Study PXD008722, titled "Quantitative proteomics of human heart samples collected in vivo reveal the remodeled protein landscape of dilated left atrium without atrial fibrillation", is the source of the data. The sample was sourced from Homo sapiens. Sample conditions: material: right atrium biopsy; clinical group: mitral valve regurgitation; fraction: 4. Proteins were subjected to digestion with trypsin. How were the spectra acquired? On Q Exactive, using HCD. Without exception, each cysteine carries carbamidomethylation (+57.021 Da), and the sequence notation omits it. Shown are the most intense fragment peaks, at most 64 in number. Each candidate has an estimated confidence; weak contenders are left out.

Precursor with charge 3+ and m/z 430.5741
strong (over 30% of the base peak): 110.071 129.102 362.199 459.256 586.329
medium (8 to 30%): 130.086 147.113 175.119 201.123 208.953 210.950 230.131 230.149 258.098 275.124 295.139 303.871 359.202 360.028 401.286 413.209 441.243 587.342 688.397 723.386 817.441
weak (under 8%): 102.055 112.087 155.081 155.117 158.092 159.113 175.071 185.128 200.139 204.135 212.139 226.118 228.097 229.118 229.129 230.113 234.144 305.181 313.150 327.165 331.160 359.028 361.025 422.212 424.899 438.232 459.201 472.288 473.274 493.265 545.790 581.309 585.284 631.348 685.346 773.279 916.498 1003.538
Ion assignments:
ion	m/z
E immonium	102.055
y1-H2O	129.102
y1-NH3	130.086
y1	147.113
b2	200.139
internal-PGA	226.118
y5^2+	230.131
y2	234.144
y3	305.181
internal-PGAS	313.150
y4	362.199
precursor-NH3^3+	424.899
y5-H2O	441.243
y5	459.256
b5	473.274
b10^2+	493.265
y11^2+	545.790
y12^2+	581.309
b6-NH3	585.284
b7-H2O	685.346
y7	688.397
y8	817.441
y9	916.498
y10	1003.538
Top candidate: KASSVETKPGASK
Match confidence: very strong
Share of listed intensity explained: 49%
Backbone bonds with an ion: 11 of 12
Protein's organism: Homo sapiens
Residues whose order the peaks leave open: T7-K8